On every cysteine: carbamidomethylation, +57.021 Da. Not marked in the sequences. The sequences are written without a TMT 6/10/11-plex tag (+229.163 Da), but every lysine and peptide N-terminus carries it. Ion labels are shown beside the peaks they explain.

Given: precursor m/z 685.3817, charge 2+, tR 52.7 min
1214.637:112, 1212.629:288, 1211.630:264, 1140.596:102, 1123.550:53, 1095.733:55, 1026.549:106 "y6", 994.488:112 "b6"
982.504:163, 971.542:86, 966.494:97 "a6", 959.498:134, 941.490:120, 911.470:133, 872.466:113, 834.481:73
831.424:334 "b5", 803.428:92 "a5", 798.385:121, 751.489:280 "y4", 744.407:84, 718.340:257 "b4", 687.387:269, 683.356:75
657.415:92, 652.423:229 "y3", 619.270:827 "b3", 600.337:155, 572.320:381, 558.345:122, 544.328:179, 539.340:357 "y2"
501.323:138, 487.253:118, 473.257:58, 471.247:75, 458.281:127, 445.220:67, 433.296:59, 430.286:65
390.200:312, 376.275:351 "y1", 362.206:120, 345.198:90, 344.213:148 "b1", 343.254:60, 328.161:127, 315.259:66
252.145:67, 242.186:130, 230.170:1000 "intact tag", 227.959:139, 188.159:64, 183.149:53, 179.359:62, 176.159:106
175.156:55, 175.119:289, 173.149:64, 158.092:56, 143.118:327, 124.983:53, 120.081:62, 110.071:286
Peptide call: NCDVLYK (98%)
Modifications: only the fixed ones; Formula: C55[13C]8H102N12[15N]2O17S; Calculated monoisotopic mass: 1368.7477 Da; Bonds covered: 5 of 6; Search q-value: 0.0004; From protein: Dynein light intermediate chain (Dlic, Q9VZ20); Position in protein: 274-280; Species: Drosophila melanogaster

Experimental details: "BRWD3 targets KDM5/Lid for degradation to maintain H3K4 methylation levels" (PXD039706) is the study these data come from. The material is from Drosophila melanogaster. Digestion of the proteins employed trypsin. Tandem mass spectra were obtained on Orbitrap Fusion by means of HCD fragmentation.